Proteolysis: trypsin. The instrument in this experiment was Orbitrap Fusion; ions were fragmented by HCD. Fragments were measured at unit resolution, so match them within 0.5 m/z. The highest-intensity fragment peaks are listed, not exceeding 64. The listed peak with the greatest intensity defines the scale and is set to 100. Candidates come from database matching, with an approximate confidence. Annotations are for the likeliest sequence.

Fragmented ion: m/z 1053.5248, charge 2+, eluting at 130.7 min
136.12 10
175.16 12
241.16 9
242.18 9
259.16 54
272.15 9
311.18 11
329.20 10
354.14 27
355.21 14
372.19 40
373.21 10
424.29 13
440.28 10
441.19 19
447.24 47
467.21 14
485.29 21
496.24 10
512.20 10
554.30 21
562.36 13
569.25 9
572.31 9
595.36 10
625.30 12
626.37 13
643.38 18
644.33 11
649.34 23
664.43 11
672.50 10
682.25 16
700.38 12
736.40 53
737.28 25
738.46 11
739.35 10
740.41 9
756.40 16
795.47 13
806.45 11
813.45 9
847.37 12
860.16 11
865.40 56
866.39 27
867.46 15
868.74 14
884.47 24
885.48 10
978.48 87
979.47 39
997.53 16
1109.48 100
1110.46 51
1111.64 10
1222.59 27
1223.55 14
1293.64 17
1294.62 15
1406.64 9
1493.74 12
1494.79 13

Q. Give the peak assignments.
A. 175.16 y1, 447.24 y4, 562.36 y5, 649.34 y6, 736.40 y7, 865.40 y8, 978.48 y9, 1109.48 y10, 1222.59 y11, 1293.64 y12, 1406.64 y13, 1493.74 y14, 259.16 b2, 372.19 b3, 485.29 b4, 700.38 b6, 813.45 b7, 884.47 b8, 997.53 b9, 847.37 y8-H2O, 241.16 b2-H2O, 354.14 b3-H2O, 467.21 b4-H2O, 595.36 b5-H2O, 795.47 b7-H2O, 737.28 y7 iso1, 885.48 b8 iso1, 979.47 y9 iso1, 1110.46 y10 iso1, 1223.55 y11 iso1, 1294.62 y12 iso1, 1494.79 y14 iso1

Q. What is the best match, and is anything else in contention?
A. EEILQSLALMLESSDGSQR, probability 0.99